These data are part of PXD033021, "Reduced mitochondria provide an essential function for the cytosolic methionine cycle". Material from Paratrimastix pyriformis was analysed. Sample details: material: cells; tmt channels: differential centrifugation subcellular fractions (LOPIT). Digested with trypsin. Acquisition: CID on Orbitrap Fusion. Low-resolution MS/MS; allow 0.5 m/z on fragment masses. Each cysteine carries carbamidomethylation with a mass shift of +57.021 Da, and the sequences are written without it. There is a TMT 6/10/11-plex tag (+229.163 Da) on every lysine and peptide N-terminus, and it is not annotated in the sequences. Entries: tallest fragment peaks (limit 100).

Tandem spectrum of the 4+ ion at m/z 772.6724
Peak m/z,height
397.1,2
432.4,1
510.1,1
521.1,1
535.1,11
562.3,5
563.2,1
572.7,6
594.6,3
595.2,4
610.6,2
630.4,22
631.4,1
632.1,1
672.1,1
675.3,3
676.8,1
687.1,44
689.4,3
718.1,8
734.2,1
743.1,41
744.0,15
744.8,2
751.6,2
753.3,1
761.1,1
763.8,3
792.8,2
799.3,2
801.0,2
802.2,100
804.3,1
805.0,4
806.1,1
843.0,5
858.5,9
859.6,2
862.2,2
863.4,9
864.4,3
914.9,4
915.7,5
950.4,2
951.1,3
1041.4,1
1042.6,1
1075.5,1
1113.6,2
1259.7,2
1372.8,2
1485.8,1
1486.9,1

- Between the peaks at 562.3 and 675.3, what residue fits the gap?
  They sit 113.0 apart, and that matches leucine or isoleucine (L/I) (residue mass 113.1).

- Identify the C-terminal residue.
  Lysine, i.e. K.

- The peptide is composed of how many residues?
  A total of 22 residues.

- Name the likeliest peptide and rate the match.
  ACCLEPDIAILPAGDKTEIGEK
Estimated confidence: 0.99

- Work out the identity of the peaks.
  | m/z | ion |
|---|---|
| 535.1 | y11+++ |
| 562.3 | y3 |
| 563.2 | y3 isotope |
| 572.7 | y12+++ |
| 610.6 | y13+++ |
| 630.4 | b9++ |
| 675.3 | y4 |
| 687.1 | b10++ |
| 689.4 | y8++ |
| 718.1 | y9++ |
| 802.2 | y11++ |
| 858.5 | y12++ |
| 863.4 | b5 |
| 864.4 | b5 isotope |
| 914.9 | y13++ |

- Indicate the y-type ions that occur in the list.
  y3, y4, y8, y9, y11, y12 and y13.